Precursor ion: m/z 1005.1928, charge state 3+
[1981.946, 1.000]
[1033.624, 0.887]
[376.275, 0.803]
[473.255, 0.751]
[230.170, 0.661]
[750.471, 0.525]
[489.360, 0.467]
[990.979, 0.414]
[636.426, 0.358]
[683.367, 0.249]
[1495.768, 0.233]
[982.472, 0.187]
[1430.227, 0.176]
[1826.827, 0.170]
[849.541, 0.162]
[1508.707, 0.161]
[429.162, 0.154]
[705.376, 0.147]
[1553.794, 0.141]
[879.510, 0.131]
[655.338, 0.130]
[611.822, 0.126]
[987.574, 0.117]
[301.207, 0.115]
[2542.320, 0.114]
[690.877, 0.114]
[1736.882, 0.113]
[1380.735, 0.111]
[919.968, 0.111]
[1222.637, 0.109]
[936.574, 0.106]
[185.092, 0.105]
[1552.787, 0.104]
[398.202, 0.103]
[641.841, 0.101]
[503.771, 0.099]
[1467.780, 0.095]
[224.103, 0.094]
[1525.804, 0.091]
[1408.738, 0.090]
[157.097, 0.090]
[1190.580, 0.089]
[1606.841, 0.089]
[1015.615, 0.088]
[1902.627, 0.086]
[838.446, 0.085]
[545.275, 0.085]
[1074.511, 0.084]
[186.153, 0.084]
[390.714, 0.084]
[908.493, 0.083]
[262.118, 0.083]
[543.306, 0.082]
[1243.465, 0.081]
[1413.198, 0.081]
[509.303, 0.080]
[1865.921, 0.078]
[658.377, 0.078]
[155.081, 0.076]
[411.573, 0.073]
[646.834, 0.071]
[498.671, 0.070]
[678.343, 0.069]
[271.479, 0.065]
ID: [TMT6plex]-AGDARPGPAAESVSGPSEDPSVNFLK[TMT6plex], firm, 99%
Elemental formula: C125[13C]8H211N33[15N]2O44
Calculated mass: 3012.5558 Da
Bond coverage: 16 of 25
Organism: Canis lupus
Precursor neutral mass: 3012.557 Da
Order not fixed by the main ion series: G2-D3, A4-E11, P16-S17
Peak assignments: {"internal-PG": 155.08, "internal-PS-CO": 157.10, "internal-PS": 185.09, "intact tag": 230.17, "internal-NF": 262.12, "b1": 301.21, "y1": 376.28, "b6-NH3²⁺": 390.71, "internal-PSVN": 398.20, "internal-PSED": 429.16, "b3": 473.26, "y2": 489.36, "internal-PSVNF": 545.28, "b11²⁺": 611.82, "y3": 636.43, "b12²⁺": 655.34, "b5-NH3": 683.37, "y4": 750.47, "y5": 849.54, "y6": 936.57, "b19-NH3²⁺": 982.47, "b19²⁺": 990.98, "y7-H2O": 1015.62, "y7": 1033.62, "b21-NH3²⁺": 1074.51, "b11": 1222.64, "a13": 1380.74, "b13": 1408.74, "a14": 1467.78, "b14": 1495.77, "b15": 1552.79, "b15 isotope": 1553.79, "b17": 1736.88, "b18": 1865.92}

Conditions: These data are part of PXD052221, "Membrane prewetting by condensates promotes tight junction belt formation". The sample was prepared from Canis lupus familiaris. Conditions of this sample: strain: MDCK-II. Digestion: trypsin. Run on Orbitrap Fusion Lumos.